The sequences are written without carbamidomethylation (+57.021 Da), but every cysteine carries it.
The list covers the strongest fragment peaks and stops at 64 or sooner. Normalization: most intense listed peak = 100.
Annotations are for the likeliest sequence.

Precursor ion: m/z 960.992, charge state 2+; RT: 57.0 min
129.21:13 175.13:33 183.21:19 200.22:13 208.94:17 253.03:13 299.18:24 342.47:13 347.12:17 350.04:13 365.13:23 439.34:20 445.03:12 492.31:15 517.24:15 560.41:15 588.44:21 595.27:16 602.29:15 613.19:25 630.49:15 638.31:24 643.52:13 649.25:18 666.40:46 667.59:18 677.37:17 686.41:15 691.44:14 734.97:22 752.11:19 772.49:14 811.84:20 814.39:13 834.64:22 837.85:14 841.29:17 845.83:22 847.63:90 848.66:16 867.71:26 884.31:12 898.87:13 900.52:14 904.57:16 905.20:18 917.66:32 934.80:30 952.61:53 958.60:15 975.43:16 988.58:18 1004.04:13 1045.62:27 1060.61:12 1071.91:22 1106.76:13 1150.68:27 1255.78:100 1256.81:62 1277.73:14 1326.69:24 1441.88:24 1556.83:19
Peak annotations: 175.13 (y1); 517.24 (y5); 630.49 (y6); 958.60 (y9); 1045.62 (y10); 1255.78 (y12); 1326.69 (y13); 1441.88 (y14); 1556.83 (y15); 847.63 (y16(2+)); 904.57 (y17(2+)); 365.13 (b3); 595.27 (b5); 666.40 (b6); 347.12 (b3-18); 649.25 (b6-17); 200.22 (a2); 638.31 (a6); 667.59 (b6 M+1); 1256.81 (y12 M+1)
Suggested sequence: LNHDDAPLSQEALSAAIR
Confidence: 0.99
Calculated monoisotopic mass: 1919.9701 Da | Backbone bonds with an ion: 11 of 17 | From protein: D-glycerate dehydrogenase (BK022_06510, A0A1S1P7U0) | Protein positions: 32-49 | Protein's organism: Methylorubrum extorquens | Measured neutral mass: 1919.969 Da

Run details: Taxon: Methylorubrum extorquens PA1. Experimental condition: strain: PA1; material: bacterial cells; setting: in planta (Arabidopsis thaliana phyllosphere). The protease here was trypsin. Instrument: Orbitrap Fusion, HCD. Fragment m/z values are accurate only to about 0.5.